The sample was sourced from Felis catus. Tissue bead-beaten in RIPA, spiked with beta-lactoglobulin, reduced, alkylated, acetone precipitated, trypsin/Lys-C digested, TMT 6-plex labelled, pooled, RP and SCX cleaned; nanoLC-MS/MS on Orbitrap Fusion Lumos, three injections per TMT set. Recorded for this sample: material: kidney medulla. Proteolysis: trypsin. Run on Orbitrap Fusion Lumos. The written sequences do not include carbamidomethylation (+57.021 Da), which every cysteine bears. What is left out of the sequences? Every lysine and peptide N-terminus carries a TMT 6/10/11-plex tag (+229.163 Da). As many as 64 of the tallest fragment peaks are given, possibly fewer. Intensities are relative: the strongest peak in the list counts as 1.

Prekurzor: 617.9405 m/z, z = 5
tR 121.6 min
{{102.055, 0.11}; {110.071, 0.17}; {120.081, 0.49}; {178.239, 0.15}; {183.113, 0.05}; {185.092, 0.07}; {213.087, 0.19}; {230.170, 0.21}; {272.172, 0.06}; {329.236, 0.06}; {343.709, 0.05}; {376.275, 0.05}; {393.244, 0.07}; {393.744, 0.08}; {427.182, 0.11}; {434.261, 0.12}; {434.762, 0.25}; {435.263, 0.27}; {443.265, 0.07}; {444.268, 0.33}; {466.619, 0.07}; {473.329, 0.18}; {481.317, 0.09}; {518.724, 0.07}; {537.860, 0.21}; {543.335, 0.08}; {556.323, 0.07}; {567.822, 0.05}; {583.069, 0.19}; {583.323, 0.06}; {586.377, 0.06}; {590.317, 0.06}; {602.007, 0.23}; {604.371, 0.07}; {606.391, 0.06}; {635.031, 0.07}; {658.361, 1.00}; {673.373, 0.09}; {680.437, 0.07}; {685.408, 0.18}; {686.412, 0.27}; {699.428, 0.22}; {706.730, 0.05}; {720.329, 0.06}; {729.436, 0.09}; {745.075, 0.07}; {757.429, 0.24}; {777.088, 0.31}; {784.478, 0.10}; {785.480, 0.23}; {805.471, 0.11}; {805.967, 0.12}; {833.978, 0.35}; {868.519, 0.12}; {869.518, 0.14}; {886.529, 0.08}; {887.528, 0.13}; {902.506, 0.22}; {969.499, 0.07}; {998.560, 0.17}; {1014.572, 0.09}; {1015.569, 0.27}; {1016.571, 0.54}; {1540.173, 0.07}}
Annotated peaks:
376.275 → y1 +K
473.329 → y2 +P
604.371 → y3 +M
481.317 → y4++ +K
537.860 → y5++ +L
606.391 → y6++ +H
699.428 → y7++ +W
466.619 → y7+++
805.471 → y9++ +PD
833.978 → y10++ +G
556.323 → y10+++
902.506 → y11++ +H
602.007 → y11+++
635.031 → y12+++ +V
673.373 → y13+++ +D
777.088 → y16+++ +PDV
329.236 → b1 +V
444.268 → b2 +D
543.335 → b3 +V
658.361 → b4 +D
757.429 → b5 +V
969.499 → b7 +PD
729.436 → a5
185.092 → int PD-CO
213.087 → int PD
427.182 → int DVPD
110.071 → H immonium
230.170 → whole tag
805.967 → y9++ iso1
Proposed peptide: VDVDVPDVDVHGPDWHLKMPK, 99%
Modifications: only the fixed ones
Elemental formula: C132[13C]12H224N31[15N]3O38S
Theoretical neutral mass: 3084.6675 Da
Precursor error: -0.5 ppm
Explained intensity: 51%
Bond coverage: 18 of 20
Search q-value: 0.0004
Protein: AHNAK nucleoprotein (AHNAK, A0ABI8ARF9)
Neutral mass: 3084.666 Da
Order not shown by the fragments: P6-D7, P13-D14